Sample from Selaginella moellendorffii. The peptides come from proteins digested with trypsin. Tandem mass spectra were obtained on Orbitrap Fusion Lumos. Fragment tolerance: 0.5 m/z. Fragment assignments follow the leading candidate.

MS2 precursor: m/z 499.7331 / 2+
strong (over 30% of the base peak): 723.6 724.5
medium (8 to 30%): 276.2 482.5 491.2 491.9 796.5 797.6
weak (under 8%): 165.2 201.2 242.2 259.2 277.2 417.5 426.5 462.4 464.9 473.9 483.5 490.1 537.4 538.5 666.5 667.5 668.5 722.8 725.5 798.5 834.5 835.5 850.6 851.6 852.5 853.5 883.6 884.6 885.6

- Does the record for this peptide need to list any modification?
  None to report.

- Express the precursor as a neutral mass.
  The m/z less the proton mass (1.00728), all multiplied by 2, is 997.452 Da.

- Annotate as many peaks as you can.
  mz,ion
723.6,y6
724.5,y6 iso1
276.2,b2 or y2
426.5,y7 2+
852.5,b7
851.6,y7
537.4,y4
666.5,y5
417.5,y7-H2O 2+
853.5,b7 iso1
538.5,y4 iso1
462.4,b4

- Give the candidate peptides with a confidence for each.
  FQGENFEK
P(correct): 99%

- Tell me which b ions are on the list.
  b4 and b7.